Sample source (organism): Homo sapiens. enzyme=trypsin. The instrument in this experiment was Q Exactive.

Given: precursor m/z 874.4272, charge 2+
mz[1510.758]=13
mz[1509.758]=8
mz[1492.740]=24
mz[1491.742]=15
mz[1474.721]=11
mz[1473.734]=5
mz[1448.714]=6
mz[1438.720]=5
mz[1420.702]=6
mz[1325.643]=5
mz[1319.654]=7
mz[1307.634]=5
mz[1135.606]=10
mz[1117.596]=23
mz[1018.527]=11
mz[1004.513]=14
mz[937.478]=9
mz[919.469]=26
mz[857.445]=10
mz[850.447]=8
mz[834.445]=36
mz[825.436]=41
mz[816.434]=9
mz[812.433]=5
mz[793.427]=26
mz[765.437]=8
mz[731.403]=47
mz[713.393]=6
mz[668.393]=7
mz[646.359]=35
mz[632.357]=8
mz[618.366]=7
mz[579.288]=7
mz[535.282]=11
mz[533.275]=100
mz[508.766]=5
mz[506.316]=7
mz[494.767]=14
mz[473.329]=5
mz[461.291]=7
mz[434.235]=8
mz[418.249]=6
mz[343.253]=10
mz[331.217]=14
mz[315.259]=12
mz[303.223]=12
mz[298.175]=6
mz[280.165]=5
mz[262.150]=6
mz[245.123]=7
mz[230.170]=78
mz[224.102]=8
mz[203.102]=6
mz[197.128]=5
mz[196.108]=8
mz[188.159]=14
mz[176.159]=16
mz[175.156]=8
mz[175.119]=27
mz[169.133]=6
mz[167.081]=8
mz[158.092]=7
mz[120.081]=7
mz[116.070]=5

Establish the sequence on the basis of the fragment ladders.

From precursor m/z 874.4272 and charge 2+, the neutral mass comes to 1746.840 Da.

y ladder (C-terminus first), start = water + proton (19.018):
y1 175.119: +156.101 = R
y2 262.150: +87.031 = S
y4 434.235: +172.085 = a gap that could be A + T
y5 535.282: +101.047 = T
y7 731.403: +196.121 = a gap that could be P + V
Subtract the last y ion from the whole peptide (MH+): 1016.44 = an open gap

b series from the N-terminal end, starting value H+ (1.007):
b1 331.217: +330.210 = T with the terminal +229.16
b2 418.249: +87.032 = S
b3 533.275: +115.026 = D
b4 646.359: +113.084 = L/I
b5 793.427: +147.068 = F
b6 850.447: +57.020 = G

Across the two ladders, b 850.447 to the complement of y 731.403: 167.00 = S(+79.97)

Together the steps give [TMT6plex]-TSDLFGS[Phospho]<gap 196.121>T<gap 172.085>SR, with each open stretch written as its mass. Read L as L or I.

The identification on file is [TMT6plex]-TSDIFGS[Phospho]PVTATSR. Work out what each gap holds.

The gap of 196.121 is PV, calculated 196.121.
The gap of 172.085 is AT, calculated 172.085.
Total: 1746.839 Da calculated, 1746.840 Da from the precursor.

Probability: 0.99
Peak assignments: b3 (533.275), cleaved tag (230.170), y7 (731.403), p-H3PO4 2+ (825.436), b4 (646.359), y1 (175.119), b7-H3PO4 (919.469), b5 (793.427), y11-H3PO4 (1117.596), y10-H3PO4 (1004.513), b1 (331.217), a1 (303.223), y5 (535.282), y9-H3PO4 (857.445), a5 (765.437), b6 (850.447), y4 (434.235), y2-NH3 (245.123), y1-NH3 (158.092), y13-H3PO4 (1319.654), Imm-F (120.081), a4 (618.366), y2 (262.150), int. PVT (298.175), y7-H2O (713.393), b2 (418.249), int. PV-CO (169.133), int. PV (197.128), int. PVT-H2O (280.165)